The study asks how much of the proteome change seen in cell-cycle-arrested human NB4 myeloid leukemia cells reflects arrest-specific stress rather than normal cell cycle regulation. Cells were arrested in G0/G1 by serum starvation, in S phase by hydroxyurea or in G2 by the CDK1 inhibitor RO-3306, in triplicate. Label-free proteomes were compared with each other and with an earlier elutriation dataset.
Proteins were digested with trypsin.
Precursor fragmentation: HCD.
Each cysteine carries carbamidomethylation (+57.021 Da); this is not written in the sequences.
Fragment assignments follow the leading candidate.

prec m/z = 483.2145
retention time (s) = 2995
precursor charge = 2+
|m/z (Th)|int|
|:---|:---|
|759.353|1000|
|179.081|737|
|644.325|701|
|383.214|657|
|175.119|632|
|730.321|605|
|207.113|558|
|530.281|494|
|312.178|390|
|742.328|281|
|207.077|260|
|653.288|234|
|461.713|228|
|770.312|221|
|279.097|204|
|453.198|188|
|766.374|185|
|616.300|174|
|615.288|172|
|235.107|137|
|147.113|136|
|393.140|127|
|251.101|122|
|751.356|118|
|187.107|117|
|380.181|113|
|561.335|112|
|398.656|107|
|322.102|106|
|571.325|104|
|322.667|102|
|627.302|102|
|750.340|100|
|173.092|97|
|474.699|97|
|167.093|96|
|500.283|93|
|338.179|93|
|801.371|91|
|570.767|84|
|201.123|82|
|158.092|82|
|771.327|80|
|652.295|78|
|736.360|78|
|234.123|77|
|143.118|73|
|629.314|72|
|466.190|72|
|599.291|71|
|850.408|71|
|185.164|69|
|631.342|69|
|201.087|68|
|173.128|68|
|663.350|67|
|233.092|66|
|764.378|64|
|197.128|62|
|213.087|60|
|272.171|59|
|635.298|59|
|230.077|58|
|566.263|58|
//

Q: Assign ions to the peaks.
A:
y1: 175.119
y2: 312.178
y3: 383.214
y4: 530.281
y5: 644.325
y5++: 322.667
y6: 759.353
y6++: 380.181
b1: 207.077
b2: 322.102
y1-NH3: 158.092
y5-NH3: 627.302
y6-NH3: 742.328
a1: 179.081
prec-NH3++: 474.699
int DN: 230.077

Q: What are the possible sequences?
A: [Carbamyl]-YDNFAHR, probability 0.99

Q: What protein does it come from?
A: Protein NipSnap homolog 3A (NIPSNAP3A, Q9UFN0), residues 90 to 96 (other genes whose proteins hold it: 1).

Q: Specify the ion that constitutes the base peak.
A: The peak at m/z 759.353 belongs to y6, i.e. the last 6 residues (DNFAHR), charge 1+.

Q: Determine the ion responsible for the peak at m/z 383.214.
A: Identity of m/z 383.214: y3 - the last 3 residues (AHR), charge 1+.

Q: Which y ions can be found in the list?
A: y1, y2, y3, y4, y5 and y6.